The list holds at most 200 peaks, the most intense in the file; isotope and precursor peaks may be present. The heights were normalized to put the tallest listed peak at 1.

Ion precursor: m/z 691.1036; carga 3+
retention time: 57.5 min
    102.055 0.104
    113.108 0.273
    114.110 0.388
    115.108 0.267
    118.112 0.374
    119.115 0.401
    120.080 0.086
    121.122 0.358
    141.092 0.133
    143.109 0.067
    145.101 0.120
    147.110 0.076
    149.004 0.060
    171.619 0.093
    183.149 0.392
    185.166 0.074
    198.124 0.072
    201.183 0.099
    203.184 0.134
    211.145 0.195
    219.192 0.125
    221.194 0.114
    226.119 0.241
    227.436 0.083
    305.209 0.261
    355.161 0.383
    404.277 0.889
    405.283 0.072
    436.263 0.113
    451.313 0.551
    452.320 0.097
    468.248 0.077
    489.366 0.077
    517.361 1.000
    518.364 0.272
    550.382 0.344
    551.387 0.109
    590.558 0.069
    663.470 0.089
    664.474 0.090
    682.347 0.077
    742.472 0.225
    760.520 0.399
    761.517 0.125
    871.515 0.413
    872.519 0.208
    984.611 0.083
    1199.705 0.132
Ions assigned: 451.31 [y1 +K[+304.2054]] | 550.38 [y2 +V] | 663.47 [y3 +L] | 760.52 [y4 +P] | 404.28 [b1 +[+304.2054]-V] | 517.36 [b2 +L] | 742.47 [b4 +PQ] | 871.52 [b5 +E] | 984.61 [b6 +L] | 489.37 [a2] | 198.12 [int(PQ-28)] | 226.12 [int(PQ)] | 355.16 [int(PQE)] | 102.06 [E immonium] | 305.21 [intact tag] | 113.11 [reporter ion] | 114.11 [reporter ion] | 115.11 [reporter ion] | 118.11 [reporter ion] | 119.12 [reporter ion] | 121.12 [reporter ion] | 405.28 [b1 iso1] | 452.32 [y1 iso1] | 518.36 [b2 iso1] | 551.39 [y2 iso1] | 761.52 [y4 iso1] | 872.52 [b5 iso1]
Suggested sequence: [+304.2054]-VLPQELVDLPLVK[+304.2054] [99%]
Mods: an iTRAQ 8-plex tag on the N-terminus and an iTRAQ 8-plex tag on K13
Elemental formula: C83[13C]14H167N21[15N]2O25
Calculated monoisotopic mass: 2070.2914 Da
Backbone bonds with an ion: 9 of 12
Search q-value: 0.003
Measured neutral mass: 2070.289 Da

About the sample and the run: Species sampled: Capra hircus. Experimental condition: strain: Anhui white goat; material: ovary; itraq mix: prepubertal and pubertal ovaries. Proteolytic enzyme: trypsin. The data come from Q Exactive HF.